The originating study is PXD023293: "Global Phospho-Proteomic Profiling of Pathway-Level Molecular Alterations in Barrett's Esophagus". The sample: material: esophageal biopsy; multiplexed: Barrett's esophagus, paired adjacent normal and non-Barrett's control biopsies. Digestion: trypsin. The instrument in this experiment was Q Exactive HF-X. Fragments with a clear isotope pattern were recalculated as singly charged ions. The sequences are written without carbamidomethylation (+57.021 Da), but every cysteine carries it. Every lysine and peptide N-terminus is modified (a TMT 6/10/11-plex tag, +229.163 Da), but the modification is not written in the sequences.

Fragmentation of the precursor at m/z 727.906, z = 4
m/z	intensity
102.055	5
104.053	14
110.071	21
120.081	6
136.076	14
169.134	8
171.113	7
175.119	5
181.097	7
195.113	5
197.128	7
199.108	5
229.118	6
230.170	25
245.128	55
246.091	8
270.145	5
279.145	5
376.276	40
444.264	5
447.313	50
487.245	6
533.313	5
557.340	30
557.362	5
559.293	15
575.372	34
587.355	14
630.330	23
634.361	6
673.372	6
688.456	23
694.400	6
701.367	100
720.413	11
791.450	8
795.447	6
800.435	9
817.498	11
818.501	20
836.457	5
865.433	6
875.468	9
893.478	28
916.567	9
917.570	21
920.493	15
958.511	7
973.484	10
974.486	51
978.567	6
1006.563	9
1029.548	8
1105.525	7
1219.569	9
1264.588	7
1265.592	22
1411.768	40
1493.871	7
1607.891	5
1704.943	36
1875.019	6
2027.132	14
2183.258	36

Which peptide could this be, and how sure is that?
TTTTTTGLPTPPVPATLAYTHPALTR
Match confidence: 0.99
Close rivals: none

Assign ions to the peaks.
immonium H	110.07
immonium Y	136.08
y1+	175.12
intact tag	230.17
internal PAT	270.15
b3+	533.31
y5+	557.34
b4+	634.36
y6+	694.40
y7+	795.45
b6+	836.46
b7-H2O+	875.47
b7+	893.48
y8+	958.51
a8+	978.57
b8+	1006.56
y9+	1029.55
y13+	1411.77
y15+	1607.89
y16+	1704.94